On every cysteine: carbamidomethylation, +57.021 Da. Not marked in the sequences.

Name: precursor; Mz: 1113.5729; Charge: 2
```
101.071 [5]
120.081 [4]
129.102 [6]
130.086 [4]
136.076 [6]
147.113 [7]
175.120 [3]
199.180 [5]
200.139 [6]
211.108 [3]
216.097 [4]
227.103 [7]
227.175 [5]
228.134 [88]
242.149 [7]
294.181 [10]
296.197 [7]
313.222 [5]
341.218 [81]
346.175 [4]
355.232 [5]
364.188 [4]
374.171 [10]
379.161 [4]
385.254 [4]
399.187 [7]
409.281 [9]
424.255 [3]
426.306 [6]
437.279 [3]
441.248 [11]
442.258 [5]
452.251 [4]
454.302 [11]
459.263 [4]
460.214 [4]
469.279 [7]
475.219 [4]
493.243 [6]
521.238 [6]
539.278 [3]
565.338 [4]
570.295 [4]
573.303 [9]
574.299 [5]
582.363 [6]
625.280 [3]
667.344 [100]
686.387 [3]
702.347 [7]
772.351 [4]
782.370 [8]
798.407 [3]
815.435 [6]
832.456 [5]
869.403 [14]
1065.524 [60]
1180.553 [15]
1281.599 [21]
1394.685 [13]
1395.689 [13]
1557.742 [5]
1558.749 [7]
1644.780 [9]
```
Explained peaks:
147.113  y1 +K
294.181  y2 +F
441.248  y3 +F
570.295  y4 +E
667.344  y5 +P
782.370  y6 +D
869.403  y7 +S
1065.524  y9 +PV
1180.553  y10 +D
1281.599  y11 +T
1394.685  y12 +L
1557.742  y13 +Y
1644.780  y14 +S
228.134  b2 +LN
341.218  b3 +L
454.302  b4 +L
582.363  b5 +Q
832.456  b7 +SY
129.102  y1-H2O
130.086  y1-NH3
211.108  b2-NH3
437.279  b4-NH3
565.338  b5-NH3
815.435  b7-NH3
200.139  a2
313.222  a3
426.306  a4
199.180  internal-LL-CO
216.097  internal-QS
227.103  internal-PE
227.175  internal-LL
242.149  internal-LQ
346.175  internal-SYL-H2O
355.232  internal-LLQ
364.188  internal-SYL
374.171  internal-PEF
379.161  internal-QSY
399.187  internal-DPVS
469.279  internal-NLLQ
521.238  internal-PEFF
625.280  internal-PVSDPE
101.071  Imm-Q
120.081  Imm-F
136.076  Imm-Y
1395.689  y12 M+1
1558.749  y13 M+1
Top hit: LNLLQSYLTDPVSDPEFFK
ID confidence: 0.99
Modified residues: none
Chemical formula: C104H156N22O32
Calculated mass: 2225.1256 Da
Precursor error: +2.5 ppm
Explained intensity: 88%
Backbone bonds with an ion: 16 of 18
Protein's organism: Homo sapiens
Neutral mass: 2225.131 Da
Order not shown by the fragments: L1-N2, P11-V12

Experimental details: This sample is of Homo sapiens origin. Conditions of this sample: material: ejaculated spermatozoa. Proteins were digested with trypsin. Tandem mass spectra were obtained by HCD.